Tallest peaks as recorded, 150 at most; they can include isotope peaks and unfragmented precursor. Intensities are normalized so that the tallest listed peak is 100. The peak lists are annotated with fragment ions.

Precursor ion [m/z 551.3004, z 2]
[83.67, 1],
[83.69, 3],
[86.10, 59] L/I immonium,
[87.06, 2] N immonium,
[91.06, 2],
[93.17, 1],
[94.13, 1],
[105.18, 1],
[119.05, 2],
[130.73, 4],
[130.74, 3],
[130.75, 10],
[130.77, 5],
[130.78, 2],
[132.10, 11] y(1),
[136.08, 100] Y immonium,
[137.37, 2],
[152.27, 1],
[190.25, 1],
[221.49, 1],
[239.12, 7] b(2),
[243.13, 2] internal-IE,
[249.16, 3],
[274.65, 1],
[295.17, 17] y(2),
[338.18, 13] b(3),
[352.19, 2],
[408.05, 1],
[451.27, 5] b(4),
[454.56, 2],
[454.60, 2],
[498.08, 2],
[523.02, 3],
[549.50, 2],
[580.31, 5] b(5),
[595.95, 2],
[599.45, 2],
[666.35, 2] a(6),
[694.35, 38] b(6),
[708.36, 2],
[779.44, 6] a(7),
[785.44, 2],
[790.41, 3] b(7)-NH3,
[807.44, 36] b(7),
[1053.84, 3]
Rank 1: THVIENIYL (confidence 99%)
Modifications: none; Formula: C51H80N12O15; Bond coverage: 7 of 8; Organism: Homo sapiens; Precursor neutral mass: 1100.586 Da; Order not fixed by the main ion series: T1-H2

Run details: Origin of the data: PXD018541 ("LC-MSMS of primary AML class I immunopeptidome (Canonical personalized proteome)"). The sample was prepared from Homo sapiens. The study sought tumor-specific antigens for an anti-leukemia vaccine by deep profiling of MHC class I-presented peptides from primary acute myeloid leukemia samples of 19 patients. Immunopeptidomes were searched against personalized canonical proteomes derived from each patient's RNA sequencing. One patient sample was expanded as a xenograft tumor in immunodeficient mice. Sample conditions: material: leukemic blasts; clinical group: acute myeloid leukemia; extract: MHC class I peptides. A protease was not used on the sample before the peptides were measured. Spectrometer: Q Exactive HF.